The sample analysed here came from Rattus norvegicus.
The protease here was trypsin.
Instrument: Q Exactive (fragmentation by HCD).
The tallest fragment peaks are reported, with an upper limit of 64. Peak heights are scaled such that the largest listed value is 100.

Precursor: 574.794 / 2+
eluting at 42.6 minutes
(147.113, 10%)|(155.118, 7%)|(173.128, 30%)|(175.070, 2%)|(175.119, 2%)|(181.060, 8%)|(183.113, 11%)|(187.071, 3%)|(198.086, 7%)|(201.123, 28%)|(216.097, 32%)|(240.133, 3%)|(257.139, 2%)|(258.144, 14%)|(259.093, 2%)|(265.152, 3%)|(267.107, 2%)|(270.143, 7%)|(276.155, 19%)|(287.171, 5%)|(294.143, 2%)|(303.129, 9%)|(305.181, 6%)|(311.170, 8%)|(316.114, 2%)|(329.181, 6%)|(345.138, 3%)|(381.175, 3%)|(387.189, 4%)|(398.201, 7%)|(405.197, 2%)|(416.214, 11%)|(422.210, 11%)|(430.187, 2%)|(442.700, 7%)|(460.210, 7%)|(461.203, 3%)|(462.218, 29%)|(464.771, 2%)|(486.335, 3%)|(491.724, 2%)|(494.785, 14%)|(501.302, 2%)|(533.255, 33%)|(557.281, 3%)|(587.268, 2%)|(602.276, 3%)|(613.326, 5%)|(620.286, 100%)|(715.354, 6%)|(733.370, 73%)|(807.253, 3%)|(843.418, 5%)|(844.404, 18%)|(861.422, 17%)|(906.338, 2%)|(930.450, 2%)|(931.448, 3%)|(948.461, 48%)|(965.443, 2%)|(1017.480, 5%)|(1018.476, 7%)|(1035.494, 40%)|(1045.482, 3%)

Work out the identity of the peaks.
147.11 y1; 276.16 y2; 405.20 y3; 462.22 y4; 533.26 y5; 620.29 y6; 733.37 y7; 861.42 y8; 948.46 y9; 1035.49 y10; 201.12 b2; 416.21 b4; 258.14 y2-H2O; 387.19 y3-H2O; 602.28 y6-H2O; 715.35 y7-H2O; 843.42 y8-H2O; 844.40 y8-NH3; 422.21 y8-H2O²⁺; 930.45 y9-H2O; 1017.48 y10-H2O; 183.11 b2-H2O; 270.14 b3-H2O; 398.20 b4-H2O; 173.13 a2; 175.07 internal SS; 187.07 internal GE; 198.09 internal SQ-H2O; 216.10 internal SQ; 259.09 internal EE; 303.13 internal SSQ; 311.17 internal SQL-H2O; 316.11 internal GEE; 329.18 internal SQL; 345.14 internal SAGE

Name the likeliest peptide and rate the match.
LSSQLSAGEEK (confident, 99%)

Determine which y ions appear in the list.
y1, y2, y3, y4, y5, y6, y7, y8, y9 and y10.

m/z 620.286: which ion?
It is y6 at m/z 620.286: the last 6 residues (SAGEEK), charge 1+.